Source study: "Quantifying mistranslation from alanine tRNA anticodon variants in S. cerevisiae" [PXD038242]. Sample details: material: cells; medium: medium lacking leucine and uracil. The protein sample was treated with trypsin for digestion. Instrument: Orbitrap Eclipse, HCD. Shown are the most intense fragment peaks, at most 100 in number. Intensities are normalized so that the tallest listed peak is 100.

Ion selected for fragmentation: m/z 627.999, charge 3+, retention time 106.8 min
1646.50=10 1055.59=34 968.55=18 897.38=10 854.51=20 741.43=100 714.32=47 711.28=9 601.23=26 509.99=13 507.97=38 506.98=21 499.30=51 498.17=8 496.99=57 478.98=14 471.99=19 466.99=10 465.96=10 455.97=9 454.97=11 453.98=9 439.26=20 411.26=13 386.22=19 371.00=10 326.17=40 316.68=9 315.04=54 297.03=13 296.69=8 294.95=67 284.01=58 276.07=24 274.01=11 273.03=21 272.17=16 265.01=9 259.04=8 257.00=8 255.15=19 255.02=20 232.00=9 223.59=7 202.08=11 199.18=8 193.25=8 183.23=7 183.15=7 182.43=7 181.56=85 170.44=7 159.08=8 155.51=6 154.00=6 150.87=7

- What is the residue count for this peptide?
  Peptide length = 16 residues.

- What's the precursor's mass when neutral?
  Mass (neutral) 1880.975 Da, computed as (m/z − 1.00728) × 3.

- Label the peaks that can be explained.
  255.15,y2-NH3
272.17,y2
276.07,b2
326.17,internal PLD
386.22,y3
439.26,internal PLDI
499.30,y4
601.23,b5
714.32,b6
741.43,y6
854.51,y7
968.55,y8
1055.59,y9

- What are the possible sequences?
  1) DC[+57.0215]PLDIISNLLELNPR, 99%

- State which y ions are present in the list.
  y2, y3, y4, y6, y7, y8 and y9.

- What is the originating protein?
  Protein transport protein SEC39 (SEC39, Q12745), residues 523 to 538.